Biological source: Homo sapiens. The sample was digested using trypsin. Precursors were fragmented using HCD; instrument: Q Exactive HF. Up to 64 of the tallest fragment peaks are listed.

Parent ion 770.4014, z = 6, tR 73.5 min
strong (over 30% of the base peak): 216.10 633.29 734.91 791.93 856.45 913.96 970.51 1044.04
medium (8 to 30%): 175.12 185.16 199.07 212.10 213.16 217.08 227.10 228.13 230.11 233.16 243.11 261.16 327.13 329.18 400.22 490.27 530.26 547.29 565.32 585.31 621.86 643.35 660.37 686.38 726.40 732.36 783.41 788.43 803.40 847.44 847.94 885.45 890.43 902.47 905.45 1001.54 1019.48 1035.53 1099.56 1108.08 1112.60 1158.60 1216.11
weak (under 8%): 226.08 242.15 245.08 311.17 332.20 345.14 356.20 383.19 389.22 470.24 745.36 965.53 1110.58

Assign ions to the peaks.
{"175.12": "y1", "185.16": "internal VL-CO", "199.07": "b2-NH3", "212.10": "internal NP", "213.16": "internal VL", "216.10": "b2", "217.08": "internal DT", "227.10": "internal PE", "228.13": "internal NI", "230.11": "internal TQ", "233.16": "internal FL-CO", "242.15": "internal LQ", "243.11": "internal QN", "245.08": "internal DE", "261.16": "internal FL", "311.17": "b3-H2O", "327.13": "internal DTQ-H2O", "329.18": "b3", "332.20": "internal IAF", "345.14": "internal DTQ", "356.20": "internal LQN", "383.19": "b4-NH3", "389.22": "internal FLQ", "400.22": "b4", "470.24": "internal LNNQ", "490.27": "y12^3", "530.26": "b5-NH3", "547.29": "b5", "565.32": "y9^2", "585.31": "y5", "621.86": "y10^2", "643.35": "b6-NH3", "660.37": "b6", "686.38": "y11^2", "726.40": "y12-NH3^2", "734.91": "y12^2", "783.41": "y13-NH3^2", "788.43": "b7", "791.93": "y13^2", "847.44": "y14-H2O^2", "847.94": "y14-NH3^2", "856.45": "y14^2", "885.45": "b8-NH3", "902.47": "b8", "905.45": "y15-NH3^2", "913.96": "y15^2", "965.53": "y8-NH3", "970.51": "y16^2", "1001.54": "b9", "1035.53": "y17-NH3^2", "1044.04": "y17^2", "1099.56": "y18-NH3^2", "1108.08": "y18^2", "1112.60": "y9-NH3", "1158.60": "y19^2", "1216.11": "y20^2"}

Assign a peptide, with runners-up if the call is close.
TNIAFLQNVLNNQQFLAGTVDTQFIDENPELFQLRPAQNR (99%)